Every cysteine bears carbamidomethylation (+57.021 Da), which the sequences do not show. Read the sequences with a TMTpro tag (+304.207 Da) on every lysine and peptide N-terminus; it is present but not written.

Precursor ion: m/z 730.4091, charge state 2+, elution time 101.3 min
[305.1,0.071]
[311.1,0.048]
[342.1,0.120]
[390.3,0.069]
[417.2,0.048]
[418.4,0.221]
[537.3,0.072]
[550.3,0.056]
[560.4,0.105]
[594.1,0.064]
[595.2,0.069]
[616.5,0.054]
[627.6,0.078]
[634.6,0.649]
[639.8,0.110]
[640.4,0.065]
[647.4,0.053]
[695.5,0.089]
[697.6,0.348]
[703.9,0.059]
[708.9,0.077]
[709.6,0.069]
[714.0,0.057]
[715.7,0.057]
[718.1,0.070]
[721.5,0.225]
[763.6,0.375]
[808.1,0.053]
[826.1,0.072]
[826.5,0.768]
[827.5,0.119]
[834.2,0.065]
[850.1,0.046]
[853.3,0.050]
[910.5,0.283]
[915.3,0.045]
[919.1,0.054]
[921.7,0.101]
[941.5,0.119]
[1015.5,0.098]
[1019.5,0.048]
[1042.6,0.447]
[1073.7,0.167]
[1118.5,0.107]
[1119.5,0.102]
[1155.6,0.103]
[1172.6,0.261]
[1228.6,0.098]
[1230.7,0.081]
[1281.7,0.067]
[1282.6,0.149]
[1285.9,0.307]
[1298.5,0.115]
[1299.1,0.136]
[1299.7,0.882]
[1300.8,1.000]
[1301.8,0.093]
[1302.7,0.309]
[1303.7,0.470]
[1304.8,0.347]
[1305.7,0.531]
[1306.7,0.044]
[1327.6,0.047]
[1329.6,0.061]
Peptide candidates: {"LTDEFYVLR": "secure"}
Chemical formula: C62[13C]7H107N13[15N]2O19
Monoisotopic mass: 1458.8043 Da
Matched intensity: 40%
Bonds covered: 8 of 8
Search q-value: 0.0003
Source protein: Nucleoredoxin-like protein 1 (Nxnl1, Q8VC33)
Taxon: Mus musculus
Neutral mass: 1458.804 Da
Matched peaks: y6 at 826.5, b3 at 634.6, y8 at 1042.6, b4 at 763.6, y5 at 697.6, b8 at 1285.9, b5 at 910.5, b7 at 1172.6, precursor-H2O(2+) at 721.5, b1 at 418.4, b6 at 1073.7, y7 at 941.5, y6+i at 827.5, a1 at 390.3, y4 at 550.3, b3-H2O at 616.5

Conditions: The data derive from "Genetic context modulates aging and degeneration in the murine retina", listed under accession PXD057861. The sample was obtained from Mus musculus. Experimental condition: material: retina; mixed conditions: nine mouse strains at 4, 12 and 18 months, both sexes, plus pooled carrier channel. The proteins underwent trypsin digestion. Note that the data were acquired on Orbitrap Eclipse with CID fragmentation. The fragment scans are low resolution (about ±0.5 m/z).